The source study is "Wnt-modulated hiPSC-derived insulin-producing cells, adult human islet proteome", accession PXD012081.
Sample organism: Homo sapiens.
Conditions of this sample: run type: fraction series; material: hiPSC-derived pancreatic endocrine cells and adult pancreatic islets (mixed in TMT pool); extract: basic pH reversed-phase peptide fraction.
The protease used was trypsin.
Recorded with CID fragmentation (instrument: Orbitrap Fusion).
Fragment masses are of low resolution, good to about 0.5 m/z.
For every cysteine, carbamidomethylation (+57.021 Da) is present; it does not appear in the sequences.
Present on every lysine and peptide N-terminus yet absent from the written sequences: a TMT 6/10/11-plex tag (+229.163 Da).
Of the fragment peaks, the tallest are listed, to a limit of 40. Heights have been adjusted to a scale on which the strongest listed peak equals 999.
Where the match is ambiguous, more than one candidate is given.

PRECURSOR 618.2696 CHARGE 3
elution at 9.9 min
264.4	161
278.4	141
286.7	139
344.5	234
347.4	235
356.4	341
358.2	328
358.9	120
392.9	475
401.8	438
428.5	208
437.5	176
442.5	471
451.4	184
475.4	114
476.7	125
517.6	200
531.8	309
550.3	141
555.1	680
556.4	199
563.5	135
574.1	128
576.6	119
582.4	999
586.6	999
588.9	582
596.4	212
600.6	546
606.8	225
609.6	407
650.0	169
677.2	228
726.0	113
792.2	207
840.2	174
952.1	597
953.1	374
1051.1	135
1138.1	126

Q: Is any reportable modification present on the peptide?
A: No.

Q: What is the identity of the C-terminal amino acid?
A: The residue is arginine (R).

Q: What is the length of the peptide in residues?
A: It contains 13 residues.

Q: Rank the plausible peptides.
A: TSHCSVCDNCVER (99%)

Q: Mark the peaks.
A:
mz,ion
677.2,y5
792.2,y6
952.1,y7
476.7,y7^2
1051.1,y8
1138.1,y9
650.0,y10^2
555.1,b3
278.4,b3^2
358.2,b4^2
401.8,b5^2
451.4,b6^2
588.9,b8^2
726.0,b10^2
840.2,b12^2
953.1,y7 isotope

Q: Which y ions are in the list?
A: y5, y6, y7, y8, y9 and y10.